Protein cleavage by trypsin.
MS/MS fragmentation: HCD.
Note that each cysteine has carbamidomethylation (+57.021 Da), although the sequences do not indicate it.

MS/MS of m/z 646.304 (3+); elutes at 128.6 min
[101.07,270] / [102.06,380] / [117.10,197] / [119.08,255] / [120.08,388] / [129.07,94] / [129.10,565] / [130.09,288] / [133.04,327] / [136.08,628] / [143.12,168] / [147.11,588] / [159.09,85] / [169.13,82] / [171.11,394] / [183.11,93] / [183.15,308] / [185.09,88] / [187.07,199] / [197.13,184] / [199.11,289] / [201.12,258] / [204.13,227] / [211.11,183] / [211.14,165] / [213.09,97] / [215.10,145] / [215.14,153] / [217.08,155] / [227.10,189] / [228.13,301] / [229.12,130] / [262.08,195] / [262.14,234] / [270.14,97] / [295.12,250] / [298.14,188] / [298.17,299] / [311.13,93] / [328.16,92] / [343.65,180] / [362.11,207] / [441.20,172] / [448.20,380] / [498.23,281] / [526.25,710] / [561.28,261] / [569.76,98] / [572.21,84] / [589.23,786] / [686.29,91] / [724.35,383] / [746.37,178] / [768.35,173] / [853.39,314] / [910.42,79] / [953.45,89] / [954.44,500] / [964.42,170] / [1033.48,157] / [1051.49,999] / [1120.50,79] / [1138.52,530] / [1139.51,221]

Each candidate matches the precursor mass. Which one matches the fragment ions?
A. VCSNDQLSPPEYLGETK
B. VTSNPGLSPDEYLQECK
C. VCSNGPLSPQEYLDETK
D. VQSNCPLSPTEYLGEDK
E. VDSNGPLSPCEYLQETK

D
Matched b and y ions stand at 1 for A, 3 for B, 1 for C, 14 for D and 2 for E.

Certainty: confident, 99%
Ions assigned: y1 at 147.11 | y2 at 262.14 | y4 at 448.20 | y5 at 561.28 | y6 at 724.35 | y7 at 853.39 | y8 at 954.44 | y9 at 1051.49 | y9²⁺ at 526.25 | y10 at 1138.52 | y10²⁺ at 569.76 | b2 at 228.13 | b5 at 589.23 | b6 at 686.29 | y1-H2O at 129.10 | y1-NH3 at 130.09 | y9-H2O at 1033.48 | y10-H2O at 1120.50 | y16-H2O²⁺ at 910.42 | b2-NH3 at 211.11 | b3-NH3 at 298.14 | b5-NH3 at 572.21 | int LG-CO at 143.12 | int LG at 171.11 | int LS-H2O at 183.11 | int PL-CO at 183.15 | int SP at 185.09 | int GE at 187.07 | int PT at 199.11 | int LS at 201.12 | int PL at 211.14 | int PLS at 298.17 | int SNC at 362.11 | immonium Q at 101.07 | immonium E at 102.06 | immonium C(cam) at 133.04 | immonium Y at 136.08